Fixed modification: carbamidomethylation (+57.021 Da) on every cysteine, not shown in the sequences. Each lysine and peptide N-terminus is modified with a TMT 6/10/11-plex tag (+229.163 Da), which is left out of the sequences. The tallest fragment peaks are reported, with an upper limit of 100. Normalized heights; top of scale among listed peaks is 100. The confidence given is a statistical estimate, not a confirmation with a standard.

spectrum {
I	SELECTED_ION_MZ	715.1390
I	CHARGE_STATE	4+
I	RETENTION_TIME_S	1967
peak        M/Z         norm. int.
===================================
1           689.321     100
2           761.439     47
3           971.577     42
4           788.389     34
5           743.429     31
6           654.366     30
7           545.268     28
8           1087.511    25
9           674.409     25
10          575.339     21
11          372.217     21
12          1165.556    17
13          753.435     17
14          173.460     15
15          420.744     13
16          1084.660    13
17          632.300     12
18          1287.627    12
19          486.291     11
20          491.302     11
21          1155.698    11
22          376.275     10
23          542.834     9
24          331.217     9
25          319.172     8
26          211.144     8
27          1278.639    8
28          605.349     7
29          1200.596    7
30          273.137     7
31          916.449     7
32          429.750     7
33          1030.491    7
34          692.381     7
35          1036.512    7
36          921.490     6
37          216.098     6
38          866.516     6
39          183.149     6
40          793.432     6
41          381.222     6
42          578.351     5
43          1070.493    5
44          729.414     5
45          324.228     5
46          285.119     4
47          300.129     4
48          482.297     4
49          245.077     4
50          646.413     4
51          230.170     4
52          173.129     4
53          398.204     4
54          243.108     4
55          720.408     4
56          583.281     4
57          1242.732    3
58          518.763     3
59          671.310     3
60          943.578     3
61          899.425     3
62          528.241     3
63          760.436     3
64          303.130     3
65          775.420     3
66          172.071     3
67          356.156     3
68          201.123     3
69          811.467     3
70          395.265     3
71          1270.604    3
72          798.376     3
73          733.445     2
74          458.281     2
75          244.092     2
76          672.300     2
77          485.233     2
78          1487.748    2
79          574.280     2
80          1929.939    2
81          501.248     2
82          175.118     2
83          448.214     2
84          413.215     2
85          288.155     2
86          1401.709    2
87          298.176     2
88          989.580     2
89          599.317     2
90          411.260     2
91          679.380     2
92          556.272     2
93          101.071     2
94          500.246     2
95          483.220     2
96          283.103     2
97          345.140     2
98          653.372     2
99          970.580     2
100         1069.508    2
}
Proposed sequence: TPFVSPLLASQSLSIGNQVGSPESGR
Confidence: 0.99
Modified residues: only the fixed ones | Chemical formula: C122[13C]4H206N33[15N]O41 | Theoretical neutral mass: 2856.5184 Da | Explained intensity: 66% | Bonds covered: 21 of 25 | Measured neutral mass: 2856.527 Da | Order not shown by the fragments: P2-F3, P6-L7, S12-L13, S24-G25
Peak annotations:
mz,ion
175.12,y1+
319.17,y3+
448.21,y4+
545.27,y5+
273.14,y5++
632.30,y6+
689.32,y7+
788.39,y8+
916.45,y9+
1030.49,y10+
1087.51,y11+
1200.60,y12+
1287.63,y13+
1487.75,y15+
331.22,b1+
575.34,b3+
674.41,b4+
761.44,b5+
971.58,b7+
1084.66,b8+
1155.70,b9+
1242.73,b10+
216.10,y4-NH3++
528.24,y5-NH3+
671.31,y7-H2O+
672.30,y7-NH3+
899.43,y9-NH3+
1069.51,y11-H2O+
1070.49,y11-NH3+
1270.60,y13-NH3+
743.43,b5-H2O+
646.41,a4+
733.45,a5+
943.58,a7+
172.07,internal GN
173.13,internal SL-CO
183.15,internal PL-CO
201.12,internal SL
211.14,internal PL
243.11,internal NQ
285.12,internal SQS-H2O
288.16,internal SLS
298.18,internal SPL
300.13,internal GNQ
303.13,internal SQS
324.23,internal PLL
395.27,internal PLLA
411.26,internal SPLL
413.22,internal IGNQ
482.30,internal PLLAS
101.07,Q immonium
230.17,intact tag

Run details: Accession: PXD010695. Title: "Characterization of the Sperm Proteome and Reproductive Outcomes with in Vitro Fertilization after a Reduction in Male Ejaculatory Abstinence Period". The origin of the sample is Homo sapiens. Conditions of this sample: material: sperm from semen; clinical group: normal. Protease for the digest: trypsin. Precursors were fragmented using HCD; instrument: Orbitrap Fusion.